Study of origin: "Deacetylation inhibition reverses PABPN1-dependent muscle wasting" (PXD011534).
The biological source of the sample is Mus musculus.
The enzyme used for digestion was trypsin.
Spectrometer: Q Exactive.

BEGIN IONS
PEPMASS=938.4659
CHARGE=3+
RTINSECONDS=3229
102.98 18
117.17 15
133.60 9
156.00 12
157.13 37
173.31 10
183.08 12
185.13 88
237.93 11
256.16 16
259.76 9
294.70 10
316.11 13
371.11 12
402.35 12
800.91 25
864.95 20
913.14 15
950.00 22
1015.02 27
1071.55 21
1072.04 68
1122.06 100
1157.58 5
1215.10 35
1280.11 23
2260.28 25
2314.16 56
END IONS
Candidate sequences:
  LAAEDATNEK(+42.01)QALQGEREGLEETLR | very likely
PTMs: acetylation on K10
Calculated monoisotopic mass: 2812.3839 Da
Precursor error: -2.8 ppm
Intensity explained: 60%
Bond coverage: 9 of 24
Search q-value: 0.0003
Protein: Neurofilament light polypeptide (Nefl, P08551)
Taxon: Mus musculus
Order not shown by the fragments: L1-A2, N8-E9, A12-R25
Peak annotations:
y19++: 1122.06
b2+: 185.13
y20+: 2314.16
a2+: 157.13
y21++: 1215.10
y14++: 800.91
y16++: 950.00
y18++: 1071.55
y15++: 864.95
b3+: 256.16
internal AED: 316.11
y20++: 1157.58